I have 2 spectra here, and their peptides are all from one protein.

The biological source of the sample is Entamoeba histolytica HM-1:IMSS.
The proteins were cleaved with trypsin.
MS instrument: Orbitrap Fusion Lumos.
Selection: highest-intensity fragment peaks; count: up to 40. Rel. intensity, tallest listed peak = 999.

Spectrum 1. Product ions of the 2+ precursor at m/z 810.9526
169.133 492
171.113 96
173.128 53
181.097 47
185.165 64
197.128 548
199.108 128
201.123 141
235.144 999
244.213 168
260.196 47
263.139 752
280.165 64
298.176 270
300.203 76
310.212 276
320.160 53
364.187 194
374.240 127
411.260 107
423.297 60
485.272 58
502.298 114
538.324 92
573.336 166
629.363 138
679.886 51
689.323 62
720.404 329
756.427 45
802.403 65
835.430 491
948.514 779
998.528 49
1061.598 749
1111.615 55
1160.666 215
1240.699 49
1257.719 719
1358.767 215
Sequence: YVTPVILDFAQNLK
Confidence: 0.99
Peak assignments:
169.133 492 int PV-CO
171.113 96 int TP-CO
173.128 53 int VT-CO
181.097 47 int TP-H2O
185.165 64 n/a
197.128 548 int PV
199.108 128 int TP
201.123 141 int VT
235.144 999 a2
244.213 168 n/a
260.196 47 y2
263.139 752 b2
280.165 64 int VTP-H2O
298.176 270 int VTP
300.203 76 n/a
310.212 276 int PVI
320.160 53 n/a
364.187 194 b3
374.240 127 y3
411.260 107 int TPVI
423.297 60 int PVIL
485.272 58 y4-NH3
502.298 114 y4
538.324 92 int PVILD
573.336 166 y5
629.363 138 y11++
679.886 51 y12++
689.323 62 n/a
720.404 329 y6
756.427 45 n/a
802.403 65 n/a
835.430 491 y7
948.514 779 y8
998.528 49 n/a
1061.598 749 y9
1111.615 55 n/a
1160.666 215 y10
1240.699 49 y11-NH3
1257.719 719 y11
1358.767 215 y12

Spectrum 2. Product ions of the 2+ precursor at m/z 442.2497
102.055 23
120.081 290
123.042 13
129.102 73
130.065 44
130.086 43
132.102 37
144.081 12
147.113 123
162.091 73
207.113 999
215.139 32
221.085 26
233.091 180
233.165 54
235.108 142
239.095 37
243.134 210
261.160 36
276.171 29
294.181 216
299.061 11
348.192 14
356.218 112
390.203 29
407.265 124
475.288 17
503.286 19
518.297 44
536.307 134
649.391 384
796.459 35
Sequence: SFLELFK
Confidence: 0.99
Peak assignments:
102.055 23 immonium E
120.081 290 immonium F
123.042 13 n/a
129.102 73 y1-H2O
130.065 44 n/a
130.086 43 y1-NH3
132.102 37 n/a
144.081 12 n/a
147.113 123 y1
162.091 73 n/a
207.113 999 a2
215.139 32 int LE-CO
221.085 26 n/a
233.091 180 n/a
233.165 54 int FL-CO
235.108 142 b2
239.095 37 n/a
243.134 210 int LE
261.160 36 int FL
276.171 29 y2-H2O
294.181 216 y2
299.061 11 n/a
348.192 14 b3
356.218 112 int LEL
390.203 29 int FLE
407.265 124 y3
475.288 17 n/a
503.286 19 int FLEL
518.297 44 y4-H2O
536.307 134 y4
649.391 384 y5
796.459 35 y6

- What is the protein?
  Dolichyl-diphosphooligosaccharide--protein glycosyltransferase 48 kDa subunit (EHI_183010, C4LV77).

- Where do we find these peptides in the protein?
  SFLELFK (112-118), YVTPVILDFAQNLK (275-288).

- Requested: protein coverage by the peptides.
  Coverage = 21/376 residues = 6%.